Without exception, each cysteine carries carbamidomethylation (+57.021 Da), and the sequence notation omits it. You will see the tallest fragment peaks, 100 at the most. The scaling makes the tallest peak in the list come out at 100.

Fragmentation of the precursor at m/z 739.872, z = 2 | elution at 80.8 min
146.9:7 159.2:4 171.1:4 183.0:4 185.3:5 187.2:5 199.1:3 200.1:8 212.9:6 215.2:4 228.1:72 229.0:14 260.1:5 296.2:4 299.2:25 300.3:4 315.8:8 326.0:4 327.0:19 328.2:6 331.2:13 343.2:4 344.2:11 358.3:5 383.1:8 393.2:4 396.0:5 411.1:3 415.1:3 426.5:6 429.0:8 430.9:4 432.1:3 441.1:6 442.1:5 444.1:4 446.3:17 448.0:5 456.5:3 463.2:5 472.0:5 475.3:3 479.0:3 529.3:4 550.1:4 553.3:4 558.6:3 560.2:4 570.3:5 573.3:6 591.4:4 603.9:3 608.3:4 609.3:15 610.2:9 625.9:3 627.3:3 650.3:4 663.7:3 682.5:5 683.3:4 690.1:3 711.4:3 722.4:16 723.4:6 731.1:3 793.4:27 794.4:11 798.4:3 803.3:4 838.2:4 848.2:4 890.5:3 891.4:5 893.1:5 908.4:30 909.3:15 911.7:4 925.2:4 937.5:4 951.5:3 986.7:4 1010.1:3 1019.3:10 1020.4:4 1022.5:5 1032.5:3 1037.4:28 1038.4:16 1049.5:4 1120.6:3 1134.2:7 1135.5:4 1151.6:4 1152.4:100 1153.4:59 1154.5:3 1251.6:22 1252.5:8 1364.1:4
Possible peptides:
#1 GGLVDEDALYDALK (prob. 0.99)
Mods: none
Theoretical neutral mass: 1477.7300 Da
Intensity explained: 60%
Backbone bonds with an ion: 10 of 13
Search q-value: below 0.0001
From protein: 2-oxoglutarate reductase (pdxB, D6GSV7)
Species: Filifactor alocis
Ions assigned: 200.1 a3 | 228.1 b3 | 260.1 y2 | 299.2 a4 | 327.0 b4 | 331.2 y3 | 446.3 y4 | 553.3 b6-H2O | 591.4 y5-H2O | 609.3 y5 | 722.4 y6 | 723.4 y6 M+1 | 793.4 y7 | 794.4 y7 M+1 | 890.5 y8-H2O | 891.4 y8-NH3 | 908.4 y8 | 909.3 y8 M+1 | 1037.4 y9 | 1038.4 y9 M+1 | 1135.5 y10-NH3 | 1152.4 y10 | 1153.4 y10 M+1 | 1251.6 y11 | 1252.5 y11 M+1

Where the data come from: Sample from Filifactor alocis. Experimental condition: material: cells; medium: fastidious anaerobe agar; time: 3 days; extract: tryptic digest (PreOmics iST). Protease used: trypsin. Recorded with HCD fragmentation (instrument: Orbitrap Fusion). Low-resolution MS/MS; allow 0.5 m/z on fragment masses.